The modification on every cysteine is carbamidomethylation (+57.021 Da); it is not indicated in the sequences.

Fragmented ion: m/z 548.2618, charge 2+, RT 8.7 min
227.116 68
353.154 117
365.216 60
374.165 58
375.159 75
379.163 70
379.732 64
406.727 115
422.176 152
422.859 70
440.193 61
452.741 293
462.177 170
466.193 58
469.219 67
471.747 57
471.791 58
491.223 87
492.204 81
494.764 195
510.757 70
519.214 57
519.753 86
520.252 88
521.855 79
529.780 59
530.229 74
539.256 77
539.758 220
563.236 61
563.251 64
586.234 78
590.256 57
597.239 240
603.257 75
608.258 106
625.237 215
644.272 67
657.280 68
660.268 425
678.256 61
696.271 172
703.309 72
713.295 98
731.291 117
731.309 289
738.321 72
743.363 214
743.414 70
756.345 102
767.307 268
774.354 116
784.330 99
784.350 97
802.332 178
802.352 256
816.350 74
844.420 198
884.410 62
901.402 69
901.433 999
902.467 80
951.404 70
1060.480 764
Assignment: GHGTSGYAAFK (prob. 0.99)
Error: -5.0 ppm
Bond coverage: 8 of 10
Protein match: Zona pellucida sperm-binding protein 2 (ZP2, Q9BH10)
Residues: 672-682
Protein's organism: Bos taurus
Precursor neutral mass: 1094.509 Da
Order not fixed by the main ion series: G6-Y7, F10-K11
Explained peaks: [(353.154, "b4"), (365.216, "y3"), (422.176, "b5-H2O"), (440.193, "b5"), (510.757, "y10-H2O^2"), (519.753, "y10^2"), (520.252, "y10^2 M+1"), (539.256, "precursor-H2O^2"), (539.758, "precursor-NH3^2"), (660.268, "b7"), (703.309, "a8"), (713.295, "b8-H2O"), (731.309, "b8"), (743.363, "y7"), (774.354, "a9"), (784.330, "b9-H2O"), (802.352, "b9"), (844.420, "y8"), (884.410, "y9-NH3"), (901.433, "y9")]

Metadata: The sample comes from Bos taurus. enzyme=trypsin. MS/MS acquired on timsTOF.